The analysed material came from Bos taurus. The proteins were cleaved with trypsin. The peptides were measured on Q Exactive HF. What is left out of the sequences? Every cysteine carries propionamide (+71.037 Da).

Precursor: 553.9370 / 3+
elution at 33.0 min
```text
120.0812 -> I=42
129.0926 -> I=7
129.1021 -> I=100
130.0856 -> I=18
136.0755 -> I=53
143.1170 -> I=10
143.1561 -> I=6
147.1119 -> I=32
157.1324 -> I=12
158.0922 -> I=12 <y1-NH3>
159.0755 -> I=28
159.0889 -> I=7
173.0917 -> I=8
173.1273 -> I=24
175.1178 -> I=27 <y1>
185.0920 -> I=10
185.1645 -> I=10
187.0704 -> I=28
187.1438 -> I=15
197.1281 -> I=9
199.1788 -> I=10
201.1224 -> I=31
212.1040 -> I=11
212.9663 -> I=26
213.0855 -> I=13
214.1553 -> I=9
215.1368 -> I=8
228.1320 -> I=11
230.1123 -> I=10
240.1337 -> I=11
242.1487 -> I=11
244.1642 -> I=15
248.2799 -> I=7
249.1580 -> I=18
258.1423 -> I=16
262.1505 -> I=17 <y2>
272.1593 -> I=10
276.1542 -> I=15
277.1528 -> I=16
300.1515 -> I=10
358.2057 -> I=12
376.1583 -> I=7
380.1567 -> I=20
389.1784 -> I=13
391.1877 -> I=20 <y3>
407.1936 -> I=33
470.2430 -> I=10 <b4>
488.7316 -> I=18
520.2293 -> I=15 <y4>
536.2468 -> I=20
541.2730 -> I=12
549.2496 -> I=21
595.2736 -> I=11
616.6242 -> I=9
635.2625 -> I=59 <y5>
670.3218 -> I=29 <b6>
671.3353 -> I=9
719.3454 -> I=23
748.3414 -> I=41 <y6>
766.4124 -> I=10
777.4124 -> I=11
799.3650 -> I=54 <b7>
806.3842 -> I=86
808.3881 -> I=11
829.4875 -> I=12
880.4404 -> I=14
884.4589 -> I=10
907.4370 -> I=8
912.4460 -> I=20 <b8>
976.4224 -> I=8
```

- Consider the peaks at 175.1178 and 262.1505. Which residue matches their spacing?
  That is a gap of 87.0327, so it matches serine (S) (residue mass 87.0320).

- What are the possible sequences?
  RQQGAEELLDEESR
Confidence: very high
Runners-up: none

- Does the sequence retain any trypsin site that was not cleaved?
  1, located after R1.

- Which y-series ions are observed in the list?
  y1, y2, y3, y4, y5 and y6.

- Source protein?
  Coiled-coil domain-containing protein 93 (CCDC93, A0AAA9RRF6), residues 244 to 257.

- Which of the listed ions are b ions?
  b4, b6, b7 and b8.